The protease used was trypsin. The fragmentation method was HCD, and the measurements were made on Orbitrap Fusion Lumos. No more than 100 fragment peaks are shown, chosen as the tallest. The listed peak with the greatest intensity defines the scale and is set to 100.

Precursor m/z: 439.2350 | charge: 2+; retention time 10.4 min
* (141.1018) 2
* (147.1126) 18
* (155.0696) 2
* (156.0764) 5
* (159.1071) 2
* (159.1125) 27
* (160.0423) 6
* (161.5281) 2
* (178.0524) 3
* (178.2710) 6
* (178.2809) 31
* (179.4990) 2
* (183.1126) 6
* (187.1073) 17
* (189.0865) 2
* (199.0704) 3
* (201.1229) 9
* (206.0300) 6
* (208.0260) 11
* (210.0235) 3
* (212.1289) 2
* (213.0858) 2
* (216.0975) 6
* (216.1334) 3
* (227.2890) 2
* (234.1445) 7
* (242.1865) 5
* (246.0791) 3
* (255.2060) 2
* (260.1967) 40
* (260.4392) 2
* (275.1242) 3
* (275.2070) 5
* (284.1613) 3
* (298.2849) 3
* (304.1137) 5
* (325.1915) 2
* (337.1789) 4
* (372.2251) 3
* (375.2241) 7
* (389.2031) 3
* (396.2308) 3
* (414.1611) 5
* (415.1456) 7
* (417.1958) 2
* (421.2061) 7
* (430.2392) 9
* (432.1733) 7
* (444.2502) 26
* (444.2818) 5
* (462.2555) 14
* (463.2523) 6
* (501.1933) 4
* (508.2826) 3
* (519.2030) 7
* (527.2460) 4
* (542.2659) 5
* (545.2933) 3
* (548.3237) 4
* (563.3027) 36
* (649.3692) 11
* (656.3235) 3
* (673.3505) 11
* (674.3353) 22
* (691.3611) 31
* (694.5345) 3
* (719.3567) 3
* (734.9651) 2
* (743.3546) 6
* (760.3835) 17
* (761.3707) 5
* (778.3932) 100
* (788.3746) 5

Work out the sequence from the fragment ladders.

Precursor m/z 439.2350 at 2+ works out to 876.455 Da neutral mass.

y series read C-terminus first; origin at water plus a proton (19.018):
y1 147.1126: +128.0948 = K
y2 260.1967: +113.0841 = L/I
y3 375.2241: +115.0274 = D
y4 462.2555: +87.0314 = S
y5 563.3027: +101.0472 = T
y6 691.3611: +128.0584 = Q
y7 778.3932: +87.0321 = S
How far from the last y ion to MH+? 99.07 = V

It matches VSQTSDLK, which is 876.455 Da by calculation. Caveat: nothing in these steps tells L from I.

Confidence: 0.99
Fragment matches:
ion	m/z
y1	147.1126
y2	260.1967
y3	375.2241
y4	462.2555
y5	563.3027
y6	691.3611
y7	778.3932
b2	187.1073
y2-H2O	242.1865
y5-H2O	545.2933
y6-H2O	673.3505
y6-NH3	674.3353
y6-H2O²⁺	337.1789
y7-H2O	760.3835
y7-NH3	761.3707
a2	159.1125
int(TS)	189.0865
int(SQ)	216.0975
int(TSD)	304.1137
int(TSDL)	417.1958
int(QTSD)	432.1733